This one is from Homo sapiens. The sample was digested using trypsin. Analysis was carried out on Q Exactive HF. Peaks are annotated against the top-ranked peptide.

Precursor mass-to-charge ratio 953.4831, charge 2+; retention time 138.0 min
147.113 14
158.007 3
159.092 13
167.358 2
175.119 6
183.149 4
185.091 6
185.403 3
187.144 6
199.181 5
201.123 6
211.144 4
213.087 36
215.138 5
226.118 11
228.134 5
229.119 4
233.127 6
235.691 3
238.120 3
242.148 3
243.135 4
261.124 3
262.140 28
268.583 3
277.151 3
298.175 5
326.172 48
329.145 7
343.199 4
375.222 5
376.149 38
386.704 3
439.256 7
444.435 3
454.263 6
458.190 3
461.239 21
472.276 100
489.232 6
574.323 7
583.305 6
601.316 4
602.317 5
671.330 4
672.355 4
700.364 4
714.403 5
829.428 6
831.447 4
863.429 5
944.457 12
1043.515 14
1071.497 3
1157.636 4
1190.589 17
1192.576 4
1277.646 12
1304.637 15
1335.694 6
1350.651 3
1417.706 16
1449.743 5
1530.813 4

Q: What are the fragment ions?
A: 147.11 -> y1, 262.14 -> y2, 375.22 -> y3, 472.28 -> y4, 601.32 -> y5, 714.40 -> y6, 829.43 -> y7, 944.46 -> y8, 1043.52 -> y9, 1190.59 -> y10, 1304.64 -> y11, 1417.71 -> y12, 1530.81 -> y13, 261.12 -> b2, 376.15 -> b3, 489.23 -> b4, 602.32 -> b5, 863.43 -> b7, 454.26 -> y4-H2O, 583.31 -> y5-H2O, 700.36 -> y12-H2O 2+, 233.13 -> a2, 461.24 -> a4, 574.32 -> a5, 183.15 -> int PL-CO, 185.09 -> int PD-CO, 201.12 -> int DI-CO, 211.14 -> int PL, 213.09 -> int PD, 215.14 -> int LE-CO, 228.13 -> int LN, 229.12 -> int DI, 243.14 -> int LE, 326.17 -> int PDI, 439.26 -> int PDIL

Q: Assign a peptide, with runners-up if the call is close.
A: YPDILNFVDDLEPLDK - 99%